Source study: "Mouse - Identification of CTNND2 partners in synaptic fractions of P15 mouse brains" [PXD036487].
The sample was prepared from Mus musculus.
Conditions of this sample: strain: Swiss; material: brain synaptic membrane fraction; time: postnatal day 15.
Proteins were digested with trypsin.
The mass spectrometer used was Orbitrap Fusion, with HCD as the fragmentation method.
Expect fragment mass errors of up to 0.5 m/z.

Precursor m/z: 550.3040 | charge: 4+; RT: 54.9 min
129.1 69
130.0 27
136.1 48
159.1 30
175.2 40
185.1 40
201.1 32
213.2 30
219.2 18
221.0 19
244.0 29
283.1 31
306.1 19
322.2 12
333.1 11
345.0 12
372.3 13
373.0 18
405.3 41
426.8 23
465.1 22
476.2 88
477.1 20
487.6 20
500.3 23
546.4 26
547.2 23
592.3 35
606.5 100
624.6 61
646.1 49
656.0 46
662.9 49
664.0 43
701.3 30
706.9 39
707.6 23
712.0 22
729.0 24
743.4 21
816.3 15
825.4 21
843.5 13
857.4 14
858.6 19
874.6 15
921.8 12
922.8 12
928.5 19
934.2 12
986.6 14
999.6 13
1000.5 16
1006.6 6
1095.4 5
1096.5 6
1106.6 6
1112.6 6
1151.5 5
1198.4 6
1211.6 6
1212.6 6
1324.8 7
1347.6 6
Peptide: VIKEEERVDILVNNAAVMR (0.99)
Modified residues: none
Monoisotopic mass: 2197.1889 Da
Matched intensity: 30%
Source protein: Retinol dehydrogenase 13 (Rdh13, Q8CEE7)
Residues: 111-129
Organism: Mus musculus
Observed mass: 2197.187 Da
Residues the ladder does not order: V1-I2, K3-I10, V12-A15
Peak assignments: y1 = 175.2, y2 = 306.1, y3 = 405.3, y4 = 476.2, y8 = 874.6, b2 = 213.2, b10 = 1211.6, b10++ = 606.5, b11 = 1324.8, y8-NH3 = 857.4, a2 = 185.1, b11++ or y17+++ = 662.9, y4 13C = 477.1